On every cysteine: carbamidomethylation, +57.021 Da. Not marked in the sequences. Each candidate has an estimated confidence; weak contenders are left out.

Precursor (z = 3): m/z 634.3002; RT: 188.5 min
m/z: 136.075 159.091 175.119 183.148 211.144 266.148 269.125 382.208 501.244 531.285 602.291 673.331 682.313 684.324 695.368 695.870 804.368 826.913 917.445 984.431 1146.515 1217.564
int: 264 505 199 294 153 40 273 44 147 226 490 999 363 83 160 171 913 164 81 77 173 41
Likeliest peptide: SSQPGNIANDLMATYYR [firm]
Mods: none; Molecular formula: C81H125N23O28S; Precursor error: +0.1 ppm; Share of listed intensity explained: 65%; Cleavages seen: 8 of 16; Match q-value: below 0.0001; Organism: Pseudomonas putida; Precursor neutral mass: 1899.879 Da
Matched peaks: 175.119 (y1); 501.244 (y3); 602.291 (y4); 673.331 (y5); 804.368 (y6); 917.445 (y7); 1146.515 (y9); 1217.564 (y10); 684.324 (b7); 984.431 (b10); 269.125 (internal PGN); 382.208 (internal PGNI); 136.075 (imm Y)

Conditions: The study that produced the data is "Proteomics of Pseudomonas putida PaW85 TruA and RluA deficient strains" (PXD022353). Biological source: Pseudomonas putida KT2440. Recorded for this sample: strain: PaW85 (KT2440 isogenic); material: whole cells; genotype: rluA deletion; medium: M9 glucose + casamino acids; time: mid-log phase. Digestion was done with trypsin. The instrument was LTQ Orbitrap XL.